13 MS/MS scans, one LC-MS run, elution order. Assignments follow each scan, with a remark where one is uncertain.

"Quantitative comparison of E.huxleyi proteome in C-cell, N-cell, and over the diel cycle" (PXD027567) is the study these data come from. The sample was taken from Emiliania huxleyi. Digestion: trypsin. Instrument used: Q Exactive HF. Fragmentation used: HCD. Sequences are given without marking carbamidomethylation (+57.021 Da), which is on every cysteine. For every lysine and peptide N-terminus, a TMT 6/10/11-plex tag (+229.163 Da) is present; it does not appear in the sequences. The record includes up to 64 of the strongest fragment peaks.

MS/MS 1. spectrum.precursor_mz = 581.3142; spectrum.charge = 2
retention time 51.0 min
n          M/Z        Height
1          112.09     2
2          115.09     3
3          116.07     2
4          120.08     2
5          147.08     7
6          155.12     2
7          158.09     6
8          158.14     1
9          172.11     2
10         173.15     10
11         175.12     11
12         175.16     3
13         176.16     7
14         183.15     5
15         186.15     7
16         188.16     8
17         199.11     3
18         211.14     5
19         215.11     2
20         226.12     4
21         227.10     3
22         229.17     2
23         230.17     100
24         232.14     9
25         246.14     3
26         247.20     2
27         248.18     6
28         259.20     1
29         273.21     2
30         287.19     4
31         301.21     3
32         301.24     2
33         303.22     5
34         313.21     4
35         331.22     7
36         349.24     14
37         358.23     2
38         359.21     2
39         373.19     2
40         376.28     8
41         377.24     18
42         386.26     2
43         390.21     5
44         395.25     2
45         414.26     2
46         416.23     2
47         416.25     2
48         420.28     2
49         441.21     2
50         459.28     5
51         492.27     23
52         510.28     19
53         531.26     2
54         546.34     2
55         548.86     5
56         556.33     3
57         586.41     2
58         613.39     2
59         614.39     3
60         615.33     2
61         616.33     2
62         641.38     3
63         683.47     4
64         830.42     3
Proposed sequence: unassigned

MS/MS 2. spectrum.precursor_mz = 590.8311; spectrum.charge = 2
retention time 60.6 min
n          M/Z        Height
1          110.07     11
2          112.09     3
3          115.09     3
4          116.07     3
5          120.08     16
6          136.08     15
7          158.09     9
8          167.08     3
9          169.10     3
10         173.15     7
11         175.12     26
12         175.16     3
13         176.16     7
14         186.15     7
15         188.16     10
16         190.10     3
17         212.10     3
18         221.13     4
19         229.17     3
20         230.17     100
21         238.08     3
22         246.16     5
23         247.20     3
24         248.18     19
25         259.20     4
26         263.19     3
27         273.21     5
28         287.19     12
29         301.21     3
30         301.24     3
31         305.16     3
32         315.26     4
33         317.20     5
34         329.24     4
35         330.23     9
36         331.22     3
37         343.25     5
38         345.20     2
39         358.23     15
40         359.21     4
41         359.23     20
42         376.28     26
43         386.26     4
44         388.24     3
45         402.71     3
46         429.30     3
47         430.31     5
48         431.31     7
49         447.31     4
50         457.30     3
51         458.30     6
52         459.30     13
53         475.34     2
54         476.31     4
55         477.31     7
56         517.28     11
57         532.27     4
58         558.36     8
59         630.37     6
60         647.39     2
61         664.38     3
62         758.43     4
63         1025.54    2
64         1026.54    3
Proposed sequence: GTELQTFR
Match confidence: 75%
Ions assigned: y1 at 175.12, y5 at 664.38, b1 at 287.19, b2 at 388.24, b3 at 517.28, b4 at 630.37, b5 at 758.43, y1-17 at 158.09, y2-17 at 305.16, a1 at 259.20, R-17 immonium at 112.09, F immonium at 120.08, whole tag at 230.17

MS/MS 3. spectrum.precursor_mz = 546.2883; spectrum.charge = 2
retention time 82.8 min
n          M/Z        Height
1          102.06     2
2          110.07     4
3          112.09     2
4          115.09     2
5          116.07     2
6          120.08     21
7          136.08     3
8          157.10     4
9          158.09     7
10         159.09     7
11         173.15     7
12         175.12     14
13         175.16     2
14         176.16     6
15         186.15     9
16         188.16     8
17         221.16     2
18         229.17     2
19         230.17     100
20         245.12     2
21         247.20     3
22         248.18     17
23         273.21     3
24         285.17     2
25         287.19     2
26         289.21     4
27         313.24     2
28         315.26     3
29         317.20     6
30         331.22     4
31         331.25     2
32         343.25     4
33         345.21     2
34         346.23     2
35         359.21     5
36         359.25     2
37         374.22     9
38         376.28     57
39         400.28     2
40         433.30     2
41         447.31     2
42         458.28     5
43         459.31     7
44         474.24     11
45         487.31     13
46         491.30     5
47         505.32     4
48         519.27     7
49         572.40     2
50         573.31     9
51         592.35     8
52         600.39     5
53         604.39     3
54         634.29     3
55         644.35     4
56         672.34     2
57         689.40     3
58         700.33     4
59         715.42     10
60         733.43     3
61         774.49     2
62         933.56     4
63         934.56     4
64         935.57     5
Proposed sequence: LDDAWSR
Match confidence: 75%
Ions assigned: y1 at 175.12, y4 at 519.27, y5 at 634.29, b1 at 343.25, b2 at 458.28, b3 at 573.31, b4 at 644.35, y1-17 at 158.09, y2-17 at 245.12, a1 at 315.26, R-17 immonium at 112.09, W immonium at 159.09, whole tag at 230.17

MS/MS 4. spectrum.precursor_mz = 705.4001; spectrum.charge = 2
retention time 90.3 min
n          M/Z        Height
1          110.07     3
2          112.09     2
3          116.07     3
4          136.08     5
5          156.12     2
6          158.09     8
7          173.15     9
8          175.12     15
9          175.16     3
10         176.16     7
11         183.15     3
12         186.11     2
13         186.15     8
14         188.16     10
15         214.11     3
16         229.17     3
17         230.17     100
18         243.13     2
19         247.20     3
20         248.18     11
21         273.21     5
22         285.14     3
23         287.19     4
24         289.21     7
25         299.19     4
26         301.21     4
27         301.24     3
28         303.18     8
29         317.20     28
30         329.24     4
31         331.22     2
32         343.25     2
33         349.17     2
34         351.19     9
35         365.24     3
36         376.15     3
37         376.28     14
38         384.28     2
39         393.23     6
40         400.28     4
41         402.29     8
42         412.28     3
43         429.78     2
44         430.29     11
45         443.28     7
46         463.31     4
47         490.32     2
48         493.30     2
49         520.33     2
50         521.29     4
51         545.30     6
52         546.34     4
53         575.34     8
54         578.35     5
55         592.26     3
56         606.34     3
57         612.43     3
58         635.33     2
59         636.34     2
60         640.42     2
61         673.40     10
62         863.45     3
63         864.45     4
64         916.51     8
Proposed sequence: unassigned

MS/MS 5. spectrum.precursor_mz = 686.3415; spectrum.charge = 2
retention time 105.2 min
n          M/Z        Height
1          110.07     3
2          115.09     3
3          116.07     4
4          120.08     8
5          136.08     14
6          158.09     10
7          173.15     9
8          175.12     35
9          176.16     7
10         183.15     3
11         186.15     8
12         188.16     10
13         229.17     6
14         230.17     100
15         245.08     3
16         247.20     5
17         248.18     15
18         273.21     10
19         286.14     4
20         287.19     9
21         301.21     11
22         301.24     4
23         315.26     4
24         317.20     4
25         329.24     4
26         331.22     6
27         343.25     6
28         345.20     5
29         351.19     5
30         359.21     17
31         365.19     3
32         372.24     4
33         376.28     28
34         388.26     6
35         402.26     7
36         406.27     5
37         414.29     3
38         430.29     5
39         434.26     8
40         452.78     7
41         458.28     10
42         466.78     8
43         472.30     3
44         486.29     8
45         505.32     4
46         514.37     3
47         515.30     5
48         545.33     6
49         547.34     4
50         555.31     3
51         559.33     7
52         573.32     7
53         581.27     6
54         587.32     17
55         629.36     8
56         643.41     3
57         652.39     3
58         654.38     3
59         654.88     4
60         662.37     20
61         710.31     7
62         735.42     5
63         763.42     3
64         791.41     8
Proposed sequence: GFLDEYQDR
Match confidence: 85%
Cleavages seen: 6 of 8
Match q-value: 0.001
Ions assigned: y1 at 175.12, y4 at 581.27, y5 at 710.31, b1 at 287.19, b2 at 434.26, b3 at 547.34, b4 at 662.37, b5 at 791.41, y1-17 at 158.09, a2 at 406.27, a5 at 763.42, F immonium at 120.08, Y immonium at 136.08, whole tag at 230.17

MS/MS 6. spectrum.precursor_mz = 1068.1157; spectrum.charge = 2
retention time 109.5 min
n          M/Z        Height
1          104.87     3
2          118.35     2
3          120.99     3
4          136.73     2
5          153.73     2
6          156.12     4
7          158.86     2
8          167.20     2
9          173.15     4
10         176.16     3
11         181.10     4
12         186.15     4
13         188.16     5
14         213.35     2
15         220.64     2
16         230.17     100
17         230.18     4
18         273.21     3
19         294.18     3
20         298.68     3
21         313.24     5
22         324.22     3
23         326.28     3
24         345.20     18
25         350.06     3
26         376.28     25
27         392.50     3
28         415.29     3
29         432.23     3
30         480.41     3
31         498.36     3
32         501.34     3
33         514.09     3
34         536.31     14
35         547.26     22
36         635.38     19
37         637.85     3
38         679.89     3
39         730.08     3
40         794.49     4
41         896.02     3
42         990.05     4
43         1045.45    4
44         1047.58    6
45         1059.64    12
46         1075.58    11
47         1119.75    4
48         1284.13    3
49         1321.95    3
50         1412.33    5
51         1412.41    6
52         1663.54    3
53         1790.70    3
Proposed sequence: none found

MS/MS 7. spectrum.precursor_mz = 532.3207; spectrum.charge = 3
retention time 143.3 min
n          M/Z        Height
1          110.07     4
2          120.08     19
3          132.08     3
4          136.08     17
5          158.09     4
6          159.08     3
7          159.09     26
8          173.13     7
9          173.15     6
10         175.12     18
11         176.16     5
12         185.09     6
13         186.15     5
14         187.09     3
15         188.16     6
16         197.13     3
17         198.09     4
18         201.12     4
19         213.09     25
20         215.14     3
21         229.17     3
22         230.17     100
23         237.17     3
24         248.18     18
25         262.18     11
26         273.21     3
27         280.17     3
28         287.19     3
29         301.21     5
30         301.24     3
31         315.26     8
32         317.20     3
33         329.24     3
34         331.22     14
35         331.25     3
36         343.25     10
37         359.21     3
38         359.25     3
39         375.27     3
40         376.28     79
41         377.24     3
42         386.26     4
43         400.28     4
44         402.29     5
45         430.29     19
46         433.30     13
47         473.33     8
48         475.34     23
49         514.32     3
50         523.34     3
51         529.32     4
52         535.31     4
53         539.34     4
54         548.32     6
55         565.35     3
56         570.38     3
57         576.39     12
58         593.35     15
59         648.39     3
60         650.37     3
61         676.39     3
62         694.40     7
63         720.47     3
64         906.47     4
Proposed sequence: TVYTPDLTVK
Match confidence: 98%
Cleavages seen: 8 of 9
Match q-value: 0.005
Ions assigned: y1 at 376.28, y2 at 475.34, y3 at 576.39, b1 at 331.22, b2 at 430.29, b3 at 593.35, b4 at 694.40, b6 at 906.47, y1-17 at 359.25, b4-18 at 676.39, a2 at 402.29, a3 at 565.35, Y immonium at 136.08, whole tag at 230.17

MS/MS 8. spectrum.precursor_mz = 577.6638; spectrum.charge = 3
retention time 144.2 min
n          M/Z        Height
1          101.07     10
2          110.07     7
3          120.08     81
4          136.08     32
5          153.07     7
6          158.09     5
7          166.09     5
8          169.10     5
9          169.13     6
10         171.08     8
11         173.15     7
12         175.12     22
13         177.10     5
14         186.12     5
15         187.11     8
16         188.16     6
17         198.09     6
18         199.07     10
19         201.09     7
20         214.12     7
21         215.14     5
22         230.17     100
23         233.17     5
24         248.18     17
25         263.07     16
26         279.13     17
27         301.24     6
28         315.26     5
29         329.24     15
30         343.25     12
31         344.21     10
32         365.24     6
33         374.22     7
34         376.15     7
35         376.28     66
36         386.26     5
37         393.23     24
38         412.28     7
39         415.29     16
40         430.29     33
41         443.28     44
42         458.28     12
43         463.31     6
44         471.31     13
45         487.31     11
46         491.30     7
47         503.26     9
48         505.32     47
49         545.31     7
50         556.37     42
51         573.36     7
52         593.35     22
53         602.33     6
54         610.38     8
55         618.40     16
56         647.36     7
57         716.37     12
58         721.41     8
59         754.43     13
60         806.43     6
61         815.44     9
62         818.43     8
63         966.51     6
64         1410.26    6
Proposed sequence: VTYQSTGFLEK
Match confidence: 98%
Cleavages seen: 8 of 10
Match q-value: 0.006
Protein: Uncharacterized protein (EMIHUDRAFT_450657, R1EBL1)
Ions assigned: y1 at 376.28, y2 at 505.32, y3 at 618.40, b1 at 329.24, b2 at 430.29, b3 at 593.35, b4 at 721.41, b7 at 966.51, y2-18 at 487.31, b2-18 at 412.28, a1 at 301.24, Q immonium at 101.07, F immonium at 120.08, Y immonium at 136.08, whole tag at 230.17
Likely also present: GGVIM[Oxidation]DVVNVEQAR, 3+, precursor 577.98. Ions: y1 at 175.12, b2 at 344.21, y3 at 374.22, b3 at 443.28, y4 at 503.26, b4 at 556.37, y5 at 602.33, y6 at 716.37, y7 at 815.44, b6 at 818.43

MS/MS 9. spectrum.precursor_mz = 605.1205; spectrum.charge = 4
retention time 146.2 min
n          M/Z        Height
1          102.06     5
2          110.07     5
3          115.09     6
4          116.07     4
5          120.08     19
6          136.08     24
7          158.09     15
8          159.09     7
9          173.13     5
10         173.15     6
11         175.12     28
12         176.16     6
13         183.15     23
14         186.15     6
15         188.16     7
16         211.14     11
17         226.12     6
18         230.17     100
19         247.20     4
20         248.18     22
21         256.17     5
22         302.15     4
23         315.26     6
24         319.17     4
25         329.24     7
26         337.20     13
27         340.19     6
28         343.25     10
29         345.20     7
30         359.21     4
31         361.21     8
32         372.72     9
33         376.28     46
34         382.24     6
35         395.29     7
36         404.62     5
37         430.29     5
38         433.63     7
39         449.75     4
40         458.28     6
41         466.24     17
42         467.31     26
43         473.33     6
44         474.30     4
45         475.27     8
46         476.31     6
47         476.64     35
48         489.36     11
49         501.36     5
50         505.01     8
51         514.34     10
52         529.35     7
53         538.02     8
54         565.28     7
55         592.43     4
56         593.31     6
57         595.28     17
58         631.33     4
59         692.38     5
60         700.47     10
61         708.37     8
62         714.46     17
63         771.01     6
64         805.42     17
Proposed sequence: unassigned

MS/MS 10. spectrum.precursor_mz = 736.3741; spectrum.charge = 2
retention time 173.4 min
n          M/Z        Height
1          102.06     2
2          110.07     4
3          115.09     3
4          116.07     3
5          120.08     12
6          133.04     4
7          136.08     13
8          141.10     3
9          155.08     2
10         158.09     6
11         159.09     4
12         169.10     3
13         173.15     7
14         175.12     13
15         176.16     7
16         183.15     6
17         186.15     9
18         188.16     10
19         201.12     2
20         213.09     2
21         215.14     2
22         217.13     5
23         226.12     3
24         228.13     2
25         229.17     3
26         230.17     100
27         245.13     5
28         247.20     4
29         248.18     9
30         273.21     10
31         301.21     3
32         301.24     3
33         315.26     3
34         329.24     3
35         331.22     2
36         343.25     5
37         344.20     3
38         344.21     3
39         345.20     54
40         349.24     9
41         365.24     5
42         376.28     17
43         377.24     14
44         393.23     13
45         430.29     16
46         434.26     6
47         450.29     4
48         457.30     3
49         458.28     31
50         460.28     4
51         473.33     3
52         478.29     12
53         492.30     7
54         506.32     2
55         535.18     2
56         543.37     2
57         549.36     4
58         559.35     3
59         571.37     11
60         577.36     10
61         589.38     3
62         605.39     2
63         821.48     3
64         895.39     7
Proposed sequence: FTVPFVCGCR
Match confidence: 75%
Ions assigned: y1 at 175.12, y7 at 895.39, b1 at 377.24, b2 at 478.29, b3 at 577.36, b5 at 821.48, y1-17 at 158.09, y4-17 at 535.18, b2-18 at 460.28, b3-18 at 559.35, a1 at 349.24, a2 at 450.29, a3 at 549.36, F immonium at 120.08, C(cam) immonium at 133.04, whole tag at 230.17

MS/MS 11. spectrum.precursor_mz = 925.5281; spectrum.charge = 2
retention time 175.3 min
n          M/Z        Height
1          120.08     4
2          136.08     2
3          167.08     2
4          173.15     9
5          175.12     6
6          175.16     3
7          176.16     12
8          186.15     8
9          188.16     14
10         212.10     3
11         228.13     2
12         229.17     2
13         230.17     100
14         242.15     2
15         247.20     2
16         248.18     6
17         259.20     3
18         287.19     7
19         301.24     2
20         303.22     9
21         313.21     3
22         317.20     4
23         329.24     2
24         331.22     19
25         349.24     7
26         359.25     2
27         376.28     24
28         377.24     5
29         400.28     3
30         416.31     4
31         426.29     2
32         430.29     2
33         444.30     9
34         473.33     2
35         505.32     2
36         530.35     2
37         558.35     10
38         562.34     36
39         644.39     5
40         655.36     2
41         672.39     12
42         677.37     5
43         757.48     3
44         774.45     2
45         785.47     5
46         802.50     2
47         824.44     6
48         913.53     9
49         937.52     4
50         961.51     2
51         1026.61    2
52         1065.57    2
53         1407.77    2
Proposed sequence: no confident match

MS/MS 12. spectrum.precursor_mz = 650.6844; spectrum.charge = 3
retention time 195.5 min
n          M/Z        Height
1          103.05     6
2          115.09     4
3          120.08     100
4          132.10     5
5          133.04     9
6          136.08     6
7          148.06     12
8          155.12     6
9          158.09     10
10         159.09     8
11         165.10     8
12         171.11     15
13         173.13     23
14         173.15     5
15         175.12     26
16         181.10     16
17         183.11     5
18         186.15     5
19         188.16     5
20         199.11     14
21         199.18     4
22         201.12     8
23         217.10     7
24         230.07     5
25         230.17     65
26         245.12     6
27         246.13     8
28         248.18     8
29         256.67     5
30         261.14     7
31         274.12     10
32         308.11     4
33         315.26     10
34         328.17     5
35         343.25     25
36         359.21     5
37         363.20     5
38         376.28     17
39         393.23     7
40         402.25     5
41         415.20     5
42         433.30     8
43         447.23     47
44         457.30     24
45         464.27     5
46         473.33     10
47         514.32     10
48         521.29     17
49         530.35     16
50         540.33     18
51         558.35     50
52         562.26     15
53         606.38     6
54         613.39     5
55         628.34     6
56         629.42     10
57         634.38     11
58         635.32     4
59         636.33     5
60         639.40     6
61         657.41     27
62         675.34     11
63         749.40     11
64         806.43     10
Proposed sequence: LNTVPTFCLLDGQSR
Match confidence: 98%
Cleavages seen: 8 of 14
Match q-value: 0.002
Ions assigned: y1 at 175.12, y4 at 447.23, y5 at 562.26, y6 at 675.34, b1 at 343.25, b2 at 457.30, b3 at 558.35, b4 at 657.41, y1-17 at 158.09, y2-17 at 245.12, b3-18 at 540.33, b4-18 at 639.40, a1 at 315.26, a3 at 530.35, a4 at 629.42, PT-28 internal at 171.11, TV-28 internal at 173.13, PT-18 internal at 181.10, TV-18 internal at 183.11, PT internal at 199.11, TV internal at 201.12, FC internal at 308.11, F immonium at 120.08, C(cam) immonium at 133.04, whole tag at 230.17

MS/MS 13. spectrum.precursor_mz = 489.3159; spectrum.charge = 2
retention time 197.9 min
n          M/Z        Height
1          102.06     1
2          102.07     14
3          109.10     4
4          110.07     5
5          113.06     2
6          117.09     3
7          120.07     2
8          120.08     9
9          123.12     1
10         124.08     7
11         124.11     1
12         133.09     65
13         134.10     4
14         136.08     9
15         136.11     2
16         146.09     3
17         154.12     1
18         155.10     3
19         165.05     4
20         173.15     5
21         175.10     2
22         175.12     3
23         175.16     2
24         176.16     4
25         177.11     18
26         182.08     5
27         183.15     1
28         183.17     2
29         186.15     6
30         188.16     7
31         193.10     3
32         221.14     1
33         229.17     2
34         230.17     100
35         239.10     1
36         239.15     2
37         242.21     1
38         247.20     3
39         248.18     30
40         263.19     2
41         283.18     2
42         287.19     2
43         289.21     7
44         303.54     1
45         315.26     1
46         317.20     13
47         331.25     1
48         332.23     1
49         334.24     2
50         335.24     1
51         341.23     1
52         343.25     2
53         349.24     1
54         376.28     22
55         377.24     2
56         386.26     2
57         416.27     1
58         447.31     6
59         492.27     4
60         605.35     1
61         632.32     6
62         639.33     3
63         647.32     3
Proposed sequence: unknown